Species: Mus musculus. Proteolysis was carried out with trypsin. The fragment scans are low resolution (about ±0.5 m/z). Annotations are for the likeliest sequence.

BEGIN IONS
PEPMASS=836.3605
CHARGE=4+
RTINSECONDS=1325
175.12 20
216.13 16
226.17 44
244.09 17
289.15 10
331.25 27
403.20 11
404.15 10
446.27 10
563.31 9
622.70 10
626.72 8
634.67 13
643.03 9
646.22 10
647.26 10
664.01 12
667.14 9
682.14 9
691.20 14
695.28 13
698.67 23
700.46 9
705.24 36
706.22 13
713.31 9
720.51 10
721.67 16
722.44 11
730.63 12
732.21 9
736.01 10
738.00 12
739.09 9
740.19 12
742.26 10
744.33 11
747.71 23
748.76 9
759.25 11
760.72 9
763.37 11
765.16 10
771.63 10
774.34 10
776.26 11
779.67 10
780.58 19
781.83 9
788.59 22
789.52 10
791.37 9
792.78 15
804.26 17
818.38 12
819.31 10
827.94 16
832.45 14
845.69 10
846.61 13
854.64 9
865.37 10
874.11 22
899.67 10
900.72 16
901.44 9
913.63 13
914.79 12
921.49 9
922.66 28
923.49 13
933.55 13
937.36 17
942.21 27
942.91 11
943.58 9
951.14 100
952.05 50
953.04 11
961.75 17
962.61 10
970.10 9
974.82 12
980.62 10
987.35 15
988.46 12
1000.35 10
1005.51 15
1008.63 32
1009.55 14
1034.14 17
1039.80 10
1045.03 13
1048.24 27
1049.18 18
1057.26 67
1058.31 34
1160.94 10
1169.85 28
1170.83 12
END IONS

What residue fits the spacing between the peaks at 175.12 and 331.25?
The observed gap, 156.13, agrees with the residue mass of arginine (R), 156.10.

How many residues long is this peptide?
The peptide is 32 residues long.

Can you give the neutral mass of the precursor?
First m/z − 1.00728, then × 4: 3341.413 Da.

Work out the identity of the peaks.
  175.12 y1 +R
  331.25 y2 +R
  446.27 y3 +D
  845.69 y17++
  874.11 y18++ +G
  922.66 y19++ +P
  951.14 y20++ +G
  1008.63 y21++ +D
  1057.26 y22++ +P
  705.24 y22+++
  1169.85 y24++ +PK
  244.09 b2 +NE
  646.22 b5 +C[Carbamidomethyl]NQ
  1005.51 b8 +C[Carbamidomethyl]KA
  961.75 b19++
  226.17 b2-H2O
  987.35 b8-H2O
  216.13 a2
  988.46 b8-H2O 13C

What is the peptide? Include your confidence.
NEC[Carbamidomethyl]NQC[Carbamidomethyl]KAPKPDGPGGGPGGSHMGGNYGDDRR
Confidence: 0.99